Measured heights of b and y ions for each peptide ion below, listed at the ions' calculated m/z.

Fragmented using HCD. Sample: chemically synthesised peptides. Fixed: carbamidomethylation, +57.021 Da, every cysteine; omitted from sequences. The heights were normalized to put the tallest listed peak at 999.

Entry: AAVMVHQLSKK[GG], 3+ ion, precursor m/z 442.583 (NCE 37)
143.081 470 b2
242.150 120 b3
261.156 30 y1
373.190 10 b4
389.251 340 y2
427.746 999 y6 2+
476.283 539 y3
477.280 250 y7 2+
542.800 160 y8 2+
589.367 569 y4
592.334 60 y9 2+
609.318 80 b6
627.853 10 y10 2+
717.425 340 y5
854.484 400 y6
953.553 100 y7
1084.593 40 y8

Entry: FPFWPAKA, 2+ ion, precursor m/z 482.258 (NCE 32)
218.150 280 y2
245.128 579 b2
289.187 70 y3
386.240 999 y4
392.197 120 b3
408.724 589 y7 2+
572.319 559 y5
578.276 90 b4
719.388 310 y6
746.366 60 b6
816.440 170 y7

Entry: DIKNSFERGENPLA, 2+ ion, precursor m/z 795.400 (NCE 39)
203.139 420 y2
229.118 170 b2
300.192 909 y3
357.213 80 b3
414.235 90 y4
471.256 290 b4
558.288 90 b5
588.786 130 b10 2+
645.807 280 b11 2+
694.334 90 b12 2+
756.400 300 y7
885.442 190 y8
990.500 70 b8
1032.511 360 y9
1119.543 769 y10
1176.564 250 b10
1233.586 999 y11
1290.607 539 b11
1361.681 120 y12

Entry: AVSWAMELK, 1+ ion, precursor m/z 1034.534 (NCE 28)
260.197 320 y2
389.239 529 y3
444.224 250 b4
515.261 729 b5
520.280 989 y4
591.317 849 y5
646.302 490 b6
775.344 929 b7
777.396 480 y6
864.428 999 y7
888.428 300 b8

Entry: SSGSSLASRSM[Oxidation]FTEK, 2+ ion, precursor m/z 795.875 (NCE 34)
147.113 999 y1
175.071 380 b2
232.093 120 b3
276.155 500 y2
319.125 180 b4
377.203 629 y3
406.157 110 b5
524.271 320 y4
708.843 350 y13 2+
752.359 170 y14 2+
920.443 300 b10
1001.472 190 y8
1067.479 170 b11
1072.509 539 y9
1185.593 140 y10
1315.595 120 b13

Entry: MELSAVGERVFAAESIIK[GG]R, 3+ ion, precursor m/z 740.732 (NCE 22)
175.119 100 y1
261.090 569 b2
365.732 30 y5 2+
374.174 210 b3
417.257 100 y2
430.253 40 y6 2+
461.206 60 b4
465.772 50 y7 2+
487.242 60 b9 2+
501.291 40 y8 2+
530.341 280 y3
532.244 90 b5
536.776 90 b10 2+
574.825 40 y9 2+
610.311 110 b11 2+
631.312 140 b6
643.425 140 y4
645.829 170 b12 2+
681.348 130 b13 2+
688.333 30 b7
702.410 80 y11 2+
730.457 350 y5
745.869 170 b14 2+
766.931 120 y12 2+
789.385 120 b15 2+
795.442 809 y13 2+
844.976 589 y14 2+
859.500 190 y6
880.494 340 y15 2+
902.469 50 b17 2+
924.010 919 y16 2+
930.537 170 y7
980.552 999 y17 2+
1001.574 110 y8
1023.538 60 b18 2+
1045.074 160 y18 2+
1072.546 60 b10
1148.642 40 y9
1219.614 50 b11
1290.651 30 b12

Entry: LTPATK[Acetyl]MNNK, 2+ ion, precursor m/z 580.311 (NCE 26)
215.139 60 b2
473.245 999 y8 2+
506.239 10 y4
523.769 40 y9 2+
676.345 10 y5
777.392 60 y6
848.429 30 y7
945.482 190 y8

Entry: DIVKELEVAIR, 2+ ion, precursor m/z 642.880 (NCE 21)
175.119 120 y1
229.118 340 b2
288.203 70 y2
328.187 310 b3
359.240 80 y3
458.309 270 y4
479.290 609 y8 2+
528.824 999 y9 2+
585.366 390 y10 2+
587.351 200 y5
698.408 100 b6
700.435 390 y6
827.451 280 b7
829.478 809 y7
957.573 350 y8
997.556 70 b9
1056.641 70 y9
1110.641 110 b10

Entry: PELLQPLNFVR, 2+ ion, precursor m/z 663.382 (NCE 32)
175.119 70 y1
227.103 629 b2
274.187 10 y2
340.187 569 b3
421.256 20 y3
453.271 120 b4
535.299 40 y4
581.329 90 b5
648.383 20 y5
745.436 999 y6
873.494 420 y7
986.578 270 y8
1099.662 240 y9
1228.705 80 y10

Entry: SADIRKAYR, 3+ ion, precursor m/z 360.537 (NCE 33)
159.076 80 b2
175.119 250 y1
338.182 50 y2
347.211 60 y5 2+
403.753 999 y6 2+
409.219 80 y3
461.267 440 y7 2+
496.785 190 y8 2+
537.314 160 y4

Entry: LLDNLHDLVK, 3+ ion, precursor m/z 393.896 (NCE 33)
147.113 999 y1
227.175 180 b2
246.181 280 y2
306.179 130 y5 2+
342.202 40 b3
359.265 210 y3
362.721 130 y6 2+
419.743 220 y7 2+
474.292 370 y4
477.256 470 y8 2+
533.798 120 y9 2+
611.351 719 y5
724.435 320 y6
821.415 130 b7
838.478 150 y7
953.505 370 y8